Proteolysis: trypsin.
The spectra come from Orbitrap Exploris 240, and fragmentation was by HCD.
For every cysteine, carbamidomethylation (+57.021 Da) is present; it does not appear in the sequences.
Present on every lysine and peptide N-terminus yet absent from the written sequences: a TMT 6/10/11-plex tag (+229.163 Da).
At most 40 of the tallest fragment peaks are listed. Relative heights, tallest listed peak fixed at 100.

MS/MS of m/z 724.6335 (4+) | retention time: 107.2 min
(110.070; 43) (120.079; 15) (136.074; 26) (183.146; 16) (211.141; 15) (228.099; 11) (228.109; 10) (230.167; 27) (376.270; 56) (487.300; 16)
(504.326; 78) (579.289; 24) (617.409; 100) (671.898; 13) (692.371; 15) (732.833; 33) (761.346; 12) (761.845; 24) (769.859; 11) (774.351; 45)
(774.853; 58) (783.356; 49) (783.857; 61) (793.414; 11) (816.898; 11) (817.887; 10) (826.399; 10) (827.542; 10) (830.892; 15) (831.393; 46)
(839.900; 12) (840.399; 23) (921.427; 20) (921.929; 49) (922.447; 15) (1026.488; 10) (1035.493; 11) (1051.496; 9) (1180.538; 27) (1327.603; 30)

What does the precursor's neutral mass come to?
2894.505 Da, obtained as 4 × (m/z − 1.00728).

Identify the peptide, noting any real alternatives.
FSDLTEEEFHTIYLNPLLQK
Confidence: firm

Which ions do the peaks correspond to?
[(110.070, "imm. H"), (120.079, "imm. F"), (136.074, "imm. Y"), (183.146, "internal-PL-CO"), (211.141, "internal-PL"), (230.167, "cleaved tag"), (376.270, "y1"), (487.300, "y2-NH3"), (504.326, "y2"), (579.289, "b3"), (617.409, "y3"), (692.371, "b4"), (732.833, "b10++"), (774.351, "b11-H2O++"), (774.853, "b11-H2O++ 13C"), (783.356, "b11++"), (783.857, "b11++ 13C"), (793.414, "b5"), (827.542, "y5"), (830.892, "b12-H2O++"), (839.900, "b12++"), (840.399, "b12++ 13C"), (921.427, "b13++"), (1051.496, "b7"), (1180.538, "b8"), (1327.603, "b9")]

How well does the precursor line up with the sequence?
The calculated m/z comes out at 724.6441, for an error of -14.6 ppm.